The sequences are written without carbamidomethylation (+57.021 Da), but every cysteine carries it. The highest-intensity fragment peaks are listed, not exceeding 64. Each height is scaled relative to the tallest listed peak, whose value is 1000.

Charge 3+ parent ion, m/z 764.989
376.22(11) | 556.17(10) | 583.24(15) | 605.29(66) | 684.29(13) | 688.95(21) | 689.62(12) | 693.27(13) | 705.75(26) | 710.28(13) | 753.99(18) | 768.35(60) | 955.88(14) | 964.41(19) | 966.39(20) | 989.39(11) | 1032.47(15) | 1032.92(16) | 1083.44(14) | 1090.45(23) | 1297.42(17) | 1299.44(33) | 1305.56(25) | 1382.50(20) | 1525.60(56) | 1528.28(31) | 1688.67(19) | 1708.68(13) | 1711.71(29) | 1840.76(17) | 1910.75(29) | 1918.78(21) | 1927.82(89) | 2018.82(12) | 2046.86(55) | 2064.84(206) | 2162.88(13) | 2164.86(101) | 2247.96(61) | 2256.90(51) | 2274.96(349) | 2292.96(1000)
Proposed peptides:
* LDHSEGSFDSADLIYGGDTQK with a calcium ion in place of two protons (+37.947 Da); the site is not settled | very likely
Protein match: RagB/SusD domain protein (Fjoh_0404, A5FMX2)
Location: 189-209
Protein's organism: Flavobacterium johnsoniae
Neutral mass: 2291.945 Da
Peak labels:
376.22(11) y3 | 556.17(10) ? | 583.24(15) ? | 605.29(66) y6 | 684.29(13) ? | 688.95(21) y19^3 | 689.62(12) ? | 693.27(13) ? | 705.75(26) ? | 710.28(13) ? | 753.99(18) ? | 768.35(60) y7 | 955.88(14) y18-NH3^2 | 964.41(19) ? | 966.39(20) ? | 989.39(11) ? | 1032.47(15) ? | 1032.92(16) y19^2 | 1083.44(14) ? | 1090.45(23) y20^2 | 1297.42(17) ? | 1299.44(33) b12 | 1305.56(25) y12 | 1382.50(20) ? | 1525.60(56) b14 | 1528.28(31) ? | 1688.67(19) b15 | 1708.68(13) ? | 1711.71(29) y16 | 1840.76(17) y17 | 1910.75(29) y18-NH3 | 1918.78(21) ? | 1927.82(89) ? | 2018.82(12) b19 | 2046.86(55) y19-H2O | 2064.84(206) y19 | 2162.88(13) ? | 2164.86(101) ? | 2247.96(61) ? | 2256.90(51) ? | 2274.96(349) ? | 2292.96(1000) parent

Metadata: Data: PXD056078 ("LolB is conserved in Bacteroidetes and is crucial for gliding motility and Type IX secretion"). Organism(s): Flavobacterium johnsoniae. Protein digestion was performed with trypsin. Data were collected on timsTOF Pro.